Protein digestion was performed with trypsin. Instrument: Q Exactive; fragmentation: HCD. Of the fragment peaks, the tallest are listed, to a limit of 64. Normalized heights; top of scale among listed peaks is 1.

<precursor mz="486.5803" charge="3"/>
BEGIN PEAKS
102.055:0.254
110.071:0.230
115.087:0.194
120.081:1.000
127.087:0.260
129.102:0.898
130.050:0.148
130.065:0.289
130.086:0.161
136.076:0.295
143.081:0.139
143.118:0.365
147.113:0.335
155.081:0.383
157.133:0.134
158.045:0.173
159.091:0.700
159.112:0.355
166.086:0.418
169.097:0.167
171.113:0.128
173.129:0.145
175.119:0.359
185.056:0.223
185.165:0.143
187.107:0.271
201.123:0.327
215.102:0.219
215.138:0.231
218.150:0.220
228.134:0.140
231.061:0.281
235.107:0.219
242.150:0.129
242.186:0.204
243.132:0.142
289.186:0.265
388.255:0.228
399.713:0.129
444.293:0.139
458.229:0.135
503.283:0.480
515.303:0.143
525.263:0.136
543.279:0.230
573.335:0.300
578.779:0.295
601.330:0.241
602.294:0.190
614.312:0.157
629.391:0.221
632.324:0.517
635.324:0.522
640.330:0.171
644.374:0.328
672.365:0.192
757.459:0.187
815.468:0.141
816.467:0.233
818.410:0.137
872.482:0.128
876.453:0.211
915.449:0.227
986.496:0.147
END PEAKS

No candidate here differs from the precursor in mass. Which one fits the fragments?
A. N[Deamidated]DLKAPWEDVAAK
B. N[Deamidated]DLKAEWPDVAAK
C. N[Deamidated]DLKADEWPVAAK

A, N[Deamidated]DLKAPWEDVAAK. Series b and y, matched ions: 13 for A, 10 for B and 9 for C.

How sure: secure, 98%
Assigned peaks: y1-H2O = 129.102 | immonium W = 159.091 | y6 = 632.324 | y5 = 503.283 | y1 = 147.113 | y2-NH3 = 201.123 | b2 = 231.061 | y3 = 289.186 | immonium E = 102.055 | b5 = 543.279 | y4 = 388.255 | y8 = 915.449 | y2 = 218.150 | b6 = 640.330 | y1-NH3 = 130.086 | y6-H2O = 614.312 | y9 = 986.496 | y7 = 818.410 | b5-H2O = 525.263 | y8^2+ = 458.229 | internal VAA = 242.150